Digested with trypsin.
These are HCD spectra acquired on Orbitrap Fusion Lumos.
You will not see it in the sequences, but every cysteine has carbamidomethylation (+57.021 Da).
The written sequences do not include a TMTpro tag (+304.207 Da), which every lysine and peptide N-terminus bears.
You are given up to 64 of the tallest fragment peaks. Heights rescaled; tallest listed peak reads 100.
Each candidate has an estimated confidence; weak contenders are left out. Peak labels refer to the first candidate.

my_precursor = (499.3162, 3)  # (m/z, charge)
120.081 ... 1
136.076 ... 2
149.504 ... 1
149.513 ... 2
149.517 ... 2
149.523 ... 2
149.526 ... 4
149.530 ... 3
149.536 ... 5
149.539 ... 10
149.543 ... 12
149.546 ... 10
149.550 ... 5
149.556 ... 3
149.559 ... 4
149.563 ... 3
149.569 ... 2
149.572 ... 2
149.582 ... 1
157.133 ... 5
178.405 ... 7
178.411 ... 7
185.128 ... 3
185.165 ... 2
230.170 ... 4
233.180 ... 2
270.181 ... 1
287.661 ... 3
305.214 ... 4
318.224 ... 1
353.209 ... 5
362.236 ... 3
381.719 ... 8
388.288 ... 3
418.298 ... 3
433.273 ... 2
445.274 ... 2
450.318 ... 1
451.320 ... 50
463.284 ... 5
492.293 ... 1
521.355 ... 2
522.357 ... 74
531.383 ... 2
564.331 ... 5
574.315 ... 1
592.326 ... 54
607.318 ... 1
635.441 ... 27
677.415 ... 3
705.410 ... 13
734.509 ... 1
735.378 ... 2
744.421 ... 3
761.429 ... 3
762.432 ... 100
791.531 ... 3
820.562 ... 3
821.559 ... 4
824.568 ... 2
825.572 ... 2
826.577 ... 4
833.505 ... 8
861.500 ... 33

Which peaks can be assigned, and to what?
| m/z | ion |
|---|---|
| 451.320 | y1 |
| 522.357 | y2 |
| 635.441 | y3 |
| 318.224 | y3++ |
| 734.509 | y4 |
| 791.531 | y5 |
| 362.236 | b1 |
| 463.284 | b2 |
| 592.326 | b3 |
| 705.410 | b4 |
| 762.432 | b5 |
| 861.500 | b6 |
| 445.274 | b2-H2O |
| 574.315 | b3-H2O |
| 744.421 | b5-H2O |
| 564.331 | a3 |
| 677.415 | a4 |
| 833.505 | a6 |
| 157.133 | LA-CO internal |
| 185.128 | LA internal |
| 270.181 | IGV internal |
| 305.214 | whole tag |

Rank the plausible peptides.
GTEIGVLAK
Confidence: 99%
Close rivals: none

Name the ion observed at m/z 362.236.
You are looking at b1 at m/z 362.236, which corresponds to the first residue (G), charge 1+.